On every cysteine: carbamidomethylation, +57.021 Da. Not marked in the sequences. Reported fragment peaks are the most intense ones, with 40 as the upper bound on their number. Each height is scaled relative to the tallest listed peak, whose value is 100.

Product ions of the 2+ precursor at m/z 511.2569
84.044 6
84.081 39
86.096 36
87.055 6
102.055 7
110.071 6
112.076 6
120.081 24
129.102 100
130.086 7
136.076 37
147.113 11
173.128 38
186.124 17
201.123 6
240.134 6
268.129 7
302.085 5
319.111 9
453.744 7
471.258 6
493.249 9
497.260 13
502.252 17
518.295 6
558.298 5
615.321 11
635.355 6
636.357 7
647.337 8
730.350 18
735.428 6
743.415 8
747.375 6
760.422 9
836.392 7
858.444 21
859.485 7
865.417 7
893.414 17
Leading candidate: no reliable match
Observed mass: 1020.499 Da

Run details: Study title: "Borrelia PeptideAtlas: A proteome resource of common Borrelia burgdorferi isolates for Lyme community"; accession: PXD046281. Organism(s): Borreliella burgdorferi. Experimental condition: run type: fraction series; strain: B31-5A4; extract: total proteome, high pH reversed-phase fractionation; fraction: fraction 8.